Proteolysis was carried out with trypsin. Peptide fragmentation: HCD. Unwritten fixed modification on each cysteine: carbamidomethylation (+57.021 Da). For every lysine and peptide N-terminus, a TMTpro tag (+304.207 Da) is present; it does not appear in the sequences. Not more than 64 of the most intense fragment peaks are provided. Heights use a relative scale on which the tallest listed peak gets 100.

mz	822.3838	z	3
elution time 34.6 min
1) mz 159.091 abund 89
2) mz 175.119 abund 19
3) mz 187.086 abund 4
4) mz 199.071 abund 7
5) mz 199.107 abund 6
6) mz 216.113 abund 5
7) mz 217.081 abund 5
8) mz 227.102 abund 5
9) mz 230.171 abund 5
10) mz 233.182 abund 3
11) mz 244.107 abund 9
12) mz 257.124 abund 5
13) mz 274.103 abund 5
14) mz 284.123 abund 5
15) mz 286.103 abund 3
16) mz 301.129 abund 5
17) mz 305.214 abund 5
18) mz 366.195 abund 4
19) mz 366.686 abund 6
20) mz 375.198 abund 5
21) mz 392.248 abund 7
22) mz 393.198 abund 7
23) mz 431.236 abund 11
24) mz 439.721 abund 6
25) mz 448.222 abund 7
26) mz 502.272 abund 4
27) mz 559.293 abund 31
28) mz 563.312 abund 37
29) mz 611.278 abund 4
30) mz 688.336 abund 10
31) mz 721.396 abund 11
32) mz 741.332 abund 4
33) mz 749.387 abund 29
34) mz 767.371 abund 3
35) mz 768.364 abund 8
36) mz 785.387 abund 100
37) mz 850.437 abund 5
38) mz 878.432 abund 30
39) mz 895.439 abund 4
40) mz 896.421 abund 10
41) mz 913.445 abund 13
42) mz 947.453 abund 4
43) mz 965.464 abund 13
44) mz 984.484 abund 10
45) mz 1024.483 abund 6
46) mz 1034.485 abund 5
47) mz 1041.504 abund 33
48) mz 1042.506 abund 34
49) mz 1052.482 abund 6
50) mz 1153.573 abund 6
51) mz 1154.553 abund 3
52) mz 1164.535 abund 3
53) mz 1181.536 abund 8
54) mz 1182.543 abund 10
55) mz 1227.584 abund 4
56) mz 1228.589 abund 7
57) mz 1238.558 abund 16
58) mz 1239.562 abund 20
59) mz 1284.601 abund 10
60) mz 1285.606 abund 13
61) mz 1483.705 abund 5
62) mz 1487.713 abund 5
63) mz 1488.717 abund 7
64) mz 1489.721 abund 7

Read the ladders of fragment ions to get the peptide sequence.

Taking the precursor at m/z 822.3838 with its charge of 3+, we get a neutral mass of 2464.130 Da.

We read the y series from the C-terminus, starting from water plus a proton (19.018):
y1 175.119: +156.101 = R
y ion 431.236: +256.117 = possibly Q + Q
y ion 502.272: +71.036 = A
y ion 559.293: +57.021 = G
y ion 688.336: +129.043 = E
y ion 785.387: +97.051 = P
y ion 913.445: +128.058 = Q
y ion 984.484: +71.039 = A
y ion 1041.504: +57.020 = G
y ion 1227.584: +186.080 = W
y ion 1284.601: +57.017 = G
Going from the last y ion to the whole peptide (MH+): 1180.54 = residues left unassigned

b ladder from the N-terminus, baseline proton = 1.007:
b1 392.248: +391.241 = S with the terminal +304.21
b3 563.312: +171.064 = a gap that could be G + N
b4 749.387: +186.075 = W
b5 878.432: +129.045 = E
b6 965.464: +87.032 = S
b8 1181.536: +216.072 = a gap that could be D + T, or E + S
b9 1238.558: +57.022 = G

So far the sequence reads S[gap 171.064]WES[gap 216.072]GWGAQPEGA[gap 256.117]R, with masses in place of the unread parts.

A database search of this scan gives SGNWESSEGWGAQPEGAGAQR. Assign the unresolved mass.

171.064 Da is GN, whose residues add up to 171.064.
216.072 Da is SE, whose residues add up to 216.075.
256.117 Da is GAQ, whose residues add up to 256.117.
Total: 2464.133 Da calculated, 2464.130 Da from the precursor.

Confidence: 99%
Interpreted peaks: 175.119: y1 | 431.236: y4 | 502.272: y5 | 559.293: y6 | 688.336: y7 | 785.387: y8 | 393.198: y8 2+ | 913.445: y9 | 984.484: y10 | 1041.504: y11 | 1227.584: y12 | 1284.601: y13 | 392.248: b1 | 563.312: b3 | 749.387: b4 | 878.432: b5 | 965.464: b6 | 1181.536: b8 | 1238.558: b9 | 767.371: y8-H2O | 768.364: y8-NH3 | 895.439: y9-H2O | 896.421: y9-NH3 | 448.222: y9-H2O 2+ | 1024.483: y11-NH3 | 947.453: b6-H2O | 1034.485: b7-H2O | 721.396: a4 | 850.437: a5 | 199.071: internal ES-H2O | 199.107: internal PE-CO | 216.113: internal GW-CO | 217.081: internal ES | 227.102: internal PE | 244.107: internal GW | 257.124: internal GAQ | 274.103: internal SEG | 284.123: internal PEG | 301.129: internal NW | 159.091: imm W | 305.214: whole tag | 1042.506: y11 M+1 | 1182.543: b8 M+1 | 1239.562: b9 M+1 | 1285.606: y13 M+1